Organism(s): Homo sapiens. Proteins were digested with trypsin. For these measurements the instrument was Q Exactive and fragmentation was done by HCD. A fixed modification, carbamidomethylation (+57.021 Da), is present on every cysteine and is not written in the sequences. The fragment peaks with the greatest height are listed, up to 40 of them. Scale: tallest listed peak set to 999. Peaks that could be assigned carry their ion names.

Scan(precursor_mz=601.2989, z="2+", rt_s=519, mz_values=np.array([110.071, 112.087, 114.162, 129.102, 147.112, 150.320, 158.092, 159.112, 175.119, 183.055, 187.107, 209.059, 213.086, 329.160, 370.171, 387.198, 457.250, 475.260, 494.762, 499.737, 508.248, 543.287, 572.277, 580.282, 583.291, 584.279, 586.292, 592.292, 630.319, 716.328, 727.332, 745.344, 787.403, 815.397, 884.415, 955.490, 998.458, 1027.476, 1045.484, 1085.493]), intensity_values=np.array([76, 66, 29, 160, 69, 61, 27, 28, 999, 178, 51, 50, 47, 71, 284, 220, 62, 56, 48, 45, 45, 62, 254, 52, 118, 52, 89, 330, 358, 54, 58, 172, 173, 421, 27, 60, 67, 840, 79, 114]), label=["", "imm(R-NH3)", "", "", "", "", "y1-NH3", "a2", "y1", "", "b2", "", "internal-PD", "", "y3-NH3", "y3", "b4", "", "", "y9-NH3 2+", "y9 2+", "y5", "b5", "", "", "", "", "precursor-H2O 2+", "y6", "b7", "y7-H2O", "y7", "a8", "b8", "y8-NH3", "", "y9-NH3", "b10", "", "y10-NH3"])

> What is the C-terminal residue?
R, arginine.

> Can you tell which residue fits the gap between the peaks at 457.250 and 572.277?
The distance between the peaks is 115.027, which fits the residue mass of aspartate (D), 115.027.

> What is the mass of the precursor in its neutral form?
1200.583 Da, the result of (m/z minus 1.00728) times 2.

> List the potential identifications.
VSNRDSGVPDR
Posterior probability: 99%

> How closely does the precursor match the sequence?
Since the calculated m/z is 601.2996, the error works out to -1.2 ppm.

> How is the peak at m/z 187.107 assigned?
m/z 187.107 is assigned as b2, that is, the first 2 residues (VS), charge 1+.